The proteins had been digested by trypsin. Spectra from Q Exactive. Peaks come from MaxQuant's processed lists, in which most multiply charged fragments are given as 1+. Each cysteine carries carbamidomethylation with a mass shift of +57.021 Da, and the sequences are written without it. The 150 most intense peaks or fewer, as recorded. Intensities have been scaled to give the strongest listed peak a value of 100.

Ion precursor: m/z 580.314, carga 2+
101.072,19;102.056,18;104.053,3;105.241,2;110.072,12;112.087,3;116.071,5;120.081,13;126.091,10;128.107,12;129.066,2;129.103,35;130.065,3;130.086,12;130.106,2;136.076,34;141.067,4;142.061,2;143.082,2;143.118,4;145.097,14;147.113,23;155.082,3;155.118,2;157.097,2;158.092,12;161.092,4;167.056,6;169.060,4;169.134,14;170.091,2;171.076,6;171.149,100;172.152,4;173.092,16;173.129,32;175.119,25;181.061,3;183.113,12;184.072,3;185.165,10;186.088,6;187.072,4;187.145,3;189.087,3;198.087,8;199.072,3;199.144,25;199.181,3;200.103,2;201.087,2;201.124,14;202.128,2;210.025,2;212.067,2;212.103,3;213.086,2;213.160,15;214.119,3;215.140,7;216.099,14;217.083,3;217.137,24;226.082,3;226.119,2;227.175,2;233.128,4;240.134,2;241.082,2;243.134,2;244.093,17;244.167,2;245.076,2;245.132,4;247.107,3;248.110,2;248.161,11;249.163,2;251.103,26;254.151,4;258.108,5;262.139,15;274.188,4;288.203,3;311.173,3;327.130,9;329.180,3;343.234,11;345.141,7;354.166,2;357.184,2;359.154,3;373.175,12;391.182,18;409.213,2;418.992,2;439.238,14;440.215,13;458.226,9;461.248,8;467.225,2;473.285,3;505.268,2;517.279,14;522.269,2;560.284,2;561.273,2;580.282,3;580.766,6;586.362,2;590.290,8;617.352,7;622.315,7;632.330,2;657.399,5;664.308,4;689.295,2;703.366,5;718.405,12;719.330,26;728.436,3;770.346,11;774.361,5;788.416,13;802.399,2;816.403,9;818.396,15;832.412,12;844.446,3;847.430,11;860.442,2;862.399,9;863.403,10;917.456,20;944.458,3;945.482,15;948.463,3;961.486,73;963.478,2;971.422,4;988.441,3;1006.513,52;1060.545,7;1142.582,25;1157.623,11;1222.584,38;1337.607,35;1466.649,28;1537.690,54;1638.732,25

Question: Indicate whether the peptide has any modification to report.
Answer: Modifications to report: none.

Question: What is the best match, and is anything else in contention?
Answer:
1. VVNETLIEDK	0.99

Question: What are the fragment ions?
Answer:
147.113,y1 +K
262.139,y2 +D
391.182,y3 +E
617.352,y5 +LI
718.405,y6 +T
847.430,y7 +E
961.486,y8 +N
1060.545,y9 +V
199.144,b2 +VV
129.103,y1-H2O
130.086,y1-NH3
373.175,y3-H2O
944.458,y8-NH3
522.269,y9-NH3++
171.149,a2
327.130,int. NET-H2O
345.141,int. NET
458.226,int. NETL
102.056,Imm-E
130.106,y1-H2O isotope
172.152,a2 isotope

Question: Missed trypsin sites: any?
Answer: None were missed.